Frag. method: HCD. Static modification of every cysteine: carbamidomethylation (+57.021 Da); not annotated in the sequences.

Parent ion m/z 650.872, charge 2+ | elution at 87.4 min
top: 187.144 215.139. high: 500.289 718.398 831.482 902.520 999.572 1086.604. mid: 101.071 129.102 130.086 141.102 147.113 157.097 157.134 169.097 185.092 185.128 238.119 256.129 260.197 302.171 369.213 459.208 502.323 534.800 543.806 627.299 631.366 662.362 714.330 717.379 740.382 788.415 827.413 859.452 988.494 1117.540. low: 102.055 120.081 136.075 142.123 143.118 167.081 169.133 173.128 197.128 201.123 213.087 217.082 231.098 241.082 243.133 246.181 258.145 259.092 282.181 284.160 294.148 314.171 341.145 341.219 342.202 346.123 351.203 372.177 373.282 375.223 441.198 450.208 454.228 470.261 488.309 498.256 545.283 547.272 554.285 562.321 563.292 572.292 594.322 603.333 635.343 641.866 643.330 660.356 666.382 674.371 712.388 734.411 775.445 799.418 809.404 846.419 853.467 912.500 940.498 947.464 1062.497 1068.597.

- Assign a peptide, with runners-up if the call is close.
  TLSPALSQ(deam)ELLK (99%)

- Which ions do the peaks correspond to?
  - a(2), 187.144
- b(2), 215.139
- y(9), 999.572
- y(9)++, 500.289
- y(10), 1086.604
- y(6), 718.398
- y(7), 831.482
- y(8), 902.520
- internal AL-CO, 157.134
- internal PA, 169.097
- internal SPA, 256.129
- b(3), 302.171
- y(10)++, 543.806
- y(1), 147.113
- internal SP, 185.092
- internal SP-CO, 157.097
- internal PA-CO, 141.102
- internal AL, 185.128
- internal SPA-H2O, 238.119
- y(10)-H2O++, 534.800
- internal PALSQ(deam)E, 627.299
- internal LSPA, 369.213
- y(4), 502.323
- y(1)-H2O, 129.102
- y(2), 260.197
- y(5), 631.366
- internal LSQ(deam)E, 459.208
- y(1)-NH3, 130.086
- y(3), 373.282
- internal LS, 201.123
- internal SQ(deam), 217.082
- internal PAL, 282.181
- imm(E), 102.055
- internal SQ(deam)E, 346.123
- internal EL, 243.133
- y(10)-H2O, 1068.597
- b(3)-H2O, 284.160
- internal Q(deam)E-CO, 231.098
- internal Q(deam)E, 259.092
- internal SP-H2O, 167.081
- b(5), 470.261
- prec-H2O++, 641.866
- b(8), 799.418
- b(2)-H2O, 197.128
- internal Q(deam)EL, 372.177
- internal LS-CO, 173.128
- internal PALSQ(deam), 498.256
- internal Q(deam)E-H2O, 241.082
Further peaks fit a co-eluting peptide: IPDQLVILDM(ox)K (2+), giving y(2) 294.148, b(4) 454.228, y(5) 635.343, b(6) 666.382, y(6) 734.411